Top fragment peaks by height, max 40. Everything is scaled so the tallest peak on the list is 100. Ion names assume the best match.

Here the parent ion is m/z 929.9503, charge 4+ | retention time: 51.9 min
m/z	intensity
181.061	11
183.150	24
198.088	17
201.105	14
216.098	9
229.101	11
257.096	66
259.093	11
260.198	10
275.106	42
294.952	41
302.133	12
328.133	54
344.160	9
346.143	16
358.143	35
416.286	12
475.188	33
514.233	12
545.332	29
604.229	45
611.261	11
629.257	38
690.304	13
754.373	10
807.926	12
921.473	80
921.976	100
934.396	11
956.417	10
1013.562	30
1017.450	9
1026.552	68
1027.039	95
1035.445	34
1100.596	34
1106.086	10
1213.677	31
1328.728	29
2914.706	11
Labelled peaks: y2 (260.198) | y4 (416.286) | y5 (545.332) | y9 (1013.562) | y10 (1100.596) | y11 (1213.677) | y12 (1328.728) | y17++ (921.473) | y19++ (1026.552) | b2 (275.106) | b3 (346.143) | b4 (475.188) | b5 (604.229) | b8 (934.396) | b9 (1035.445) | b13++ (690.304) | b2-H2O (257.096) | b3-H2O (328.133) | b9-H2O (1017.450) | internal QS-H2O (198.088) | internal PM-CO (201.105) | internal QS (216.098) | internal PM (229.101) | internal EE (259.093) | internal TAE (302.133) | internal SGAQ (344.160) | internal PME (358.143) | internal PMEGV (514.233) | internal PMEGVD (629.257) | y17++ M+1 (921.976)
Candidate sequences:
#1 [+42.0106]-MTAEEMKATESGAQSAPLPMEGVDISPKQDEGVLK: 0.90
Elemental formula: C156H258N40O58S3
Calculated monoisotopic mass: 3715.7631 Da
Precursor error: +2.4 ppm
Explained intensity: 80%
Bond coverage: 16 of 34
Protein match: Peptidyl-prolyl cis-trans isomerase FKBP4 (FKBP4, Q02790)
Precursor neutral mass: 3715.772 Da
Residues the ladder does not order: M1-T2, M6-A8, E10-A13, Q14-A16, P17-L18, P19-V23, P27-D30, G32-V33, L34-K35

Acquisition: Derived from Homo sapiens. Proteolytic enzyme: trypsin. Acquired with HCD fragmentation.